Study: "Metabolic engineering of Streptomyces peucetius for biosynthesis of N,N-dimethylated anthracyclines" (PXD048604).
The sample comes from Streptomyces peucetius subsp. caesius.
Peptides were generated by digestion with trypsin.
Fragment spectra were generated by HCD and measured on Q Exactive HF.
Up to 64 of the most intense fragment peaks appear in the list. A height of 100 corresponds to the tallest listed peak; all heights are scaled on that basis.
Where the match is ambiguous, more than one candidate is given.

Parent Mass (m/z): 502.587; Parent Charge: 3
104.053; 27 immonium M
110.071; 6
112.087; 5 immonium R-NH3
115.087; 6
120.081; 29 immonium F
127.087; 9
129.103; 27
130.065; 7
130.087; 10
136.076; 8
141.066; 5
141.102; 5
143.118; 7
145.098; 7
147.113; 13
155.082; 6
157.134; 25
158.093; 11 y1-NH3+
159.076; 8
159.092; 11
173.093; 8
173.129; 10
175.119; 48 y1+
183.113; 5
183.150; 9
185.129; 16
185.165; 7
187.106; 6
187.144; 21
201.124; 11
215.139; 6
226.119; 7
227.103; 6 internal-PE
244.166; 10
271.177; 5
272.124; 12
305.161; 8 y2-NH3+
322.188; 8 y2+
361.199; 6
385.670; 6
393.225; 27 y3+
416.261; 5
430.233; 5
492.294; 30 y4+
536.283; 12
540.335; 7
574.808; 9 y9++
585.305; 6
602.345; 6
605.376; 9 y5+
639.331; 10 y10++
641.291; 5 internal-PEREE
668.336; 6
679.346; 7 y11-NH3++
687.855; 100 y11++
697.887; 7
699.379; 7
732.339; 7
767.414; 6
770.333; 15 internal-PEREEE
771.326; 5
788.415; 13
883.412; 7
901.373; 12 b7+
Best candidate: MPEREEEIVAFR - high, 99%
Calculated monoisotopic mass: 1504.7344 Da
Share of listed intensity explained: 47%
Bond coverage: 8 of 11
Observed mass: 1504.739 Da
Order not shown by the fragments: R4-E7